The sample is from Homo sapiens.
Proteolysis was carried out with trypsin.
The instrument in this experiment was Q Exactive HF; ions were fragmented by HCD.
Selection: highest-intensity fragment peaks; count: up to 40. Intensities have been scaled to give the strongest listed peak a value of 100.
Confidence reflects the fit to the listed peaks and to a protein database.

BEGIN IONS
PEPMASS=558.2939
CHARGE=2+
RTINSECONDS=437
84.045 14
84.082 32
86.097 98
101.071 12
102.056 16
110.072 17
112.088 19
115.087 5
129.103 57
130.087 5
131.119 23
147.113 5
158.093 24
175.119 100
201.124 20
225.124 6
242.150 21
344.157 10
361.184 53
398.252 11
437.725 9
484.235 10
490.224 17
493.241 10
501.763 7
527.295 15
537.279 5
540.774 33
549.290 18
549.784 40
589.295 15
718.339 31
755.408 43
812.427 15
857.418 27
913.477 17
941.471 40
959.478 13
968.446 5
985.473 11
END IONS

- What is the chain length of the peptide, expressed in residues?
  The peptide is 9 residues long.

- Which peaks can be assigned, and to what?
  E-H2O immonium 84.045; L/I immonium 86.097; Q immonium 101.071; E immonium 102.056; R-NH3 immonium 112.088; y1-NH3 158.093; y1 175.119; b2-NH3 225.124; b2 242.150; y3-NH3 344.157; y3 361.184; b3 398.252; y7++ 437.725; y4 490.224; y8-NH3++ 493.241; b4 527.295; prec-H2O++ 549.290; prec-NH3++ 549.784; y5 589.295; y6 718.339; b6 755.408; b7 812.427; y7-NH3 857.418; a8 913.477; b8 941.471; y8-NH3 985.473

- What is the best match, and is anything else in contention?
    LQREVEGER (firm)